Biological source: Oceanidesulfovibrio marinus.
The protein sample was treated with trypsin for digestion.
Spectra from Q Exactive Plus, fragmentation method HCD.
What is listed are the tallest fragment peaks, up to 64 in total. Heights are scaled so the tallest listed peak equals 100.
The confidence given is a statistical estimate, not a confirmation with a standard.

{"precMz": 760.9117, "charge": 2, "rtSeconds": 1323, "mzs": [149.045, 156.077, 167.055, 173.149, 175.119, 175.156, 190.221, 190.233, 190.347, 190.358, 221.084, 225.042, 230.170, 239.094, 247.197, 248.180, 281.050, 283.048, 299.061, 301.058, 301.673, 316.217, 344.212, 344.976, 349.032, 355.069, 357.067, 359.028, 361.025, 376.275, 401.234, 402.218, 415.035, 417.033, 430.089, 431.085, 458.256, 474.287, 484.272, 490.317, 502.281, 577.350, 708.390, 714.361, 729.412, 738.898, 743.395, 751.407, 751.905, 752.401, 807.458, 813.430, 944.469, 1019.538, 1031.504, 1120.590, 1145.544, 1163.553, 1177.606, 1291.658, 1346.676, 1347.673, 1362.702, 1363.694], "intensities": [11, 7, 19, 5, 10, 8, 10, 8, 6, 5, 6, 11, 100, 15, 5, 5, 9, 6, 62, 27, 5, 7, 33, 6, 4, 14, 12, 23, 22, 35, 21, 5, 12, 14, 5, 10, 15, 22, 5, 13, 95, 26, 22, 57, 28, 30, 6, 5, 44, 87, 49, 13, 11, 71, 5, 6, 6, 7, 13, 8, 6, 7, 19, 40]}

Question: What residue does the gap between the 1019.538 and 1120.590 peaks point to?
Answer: Difference 101.052, in line with threonine (T) (residue mass 101.048).

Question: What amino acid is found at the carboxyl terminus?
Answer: K, that is, lysine.

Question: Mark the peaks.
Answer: 230.17 is cleaved tag, 316.22 is a(1), 344.21 is b(1), 376.28 is y(1), 401.23 is b(2), 474.29 is a(3), 484.27 is b(3)-H2O, 490.32 is y(2), 502.28 is b(3), 577.35 is y(3), 708.39 is y(4), 714.36 is b(5), 751.91 is p-H2O++, 752.40 is p-NH3++, 807.46 is y(5), 813.43 is b(6), 944.47 is b(7), 1019.54 is y(7), 1031.50 is b(8), 1120.59 is y(8), 1145.54 is b(9), 1177.61 is y(9)

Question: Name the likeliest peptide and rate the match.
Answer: {"(tmt)-NGTPDVMSNK(tmt)": "99%"}

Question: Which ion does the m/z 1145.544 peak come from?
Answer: m/z 1145.544 is assigned as b(9), that is, the first 9 residues (NGTPDVMSN), charge 1+.

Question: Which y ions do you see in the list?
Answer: y1, y2, y3, y4, y5, y7, y8 and y9.

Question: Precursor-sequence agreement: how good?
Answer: The expected m/z is 760.9108, making the error +1.2 ppm.

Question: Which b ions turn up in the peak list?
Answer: b1, b2, b3, b5, b6, b7, b8 and b9.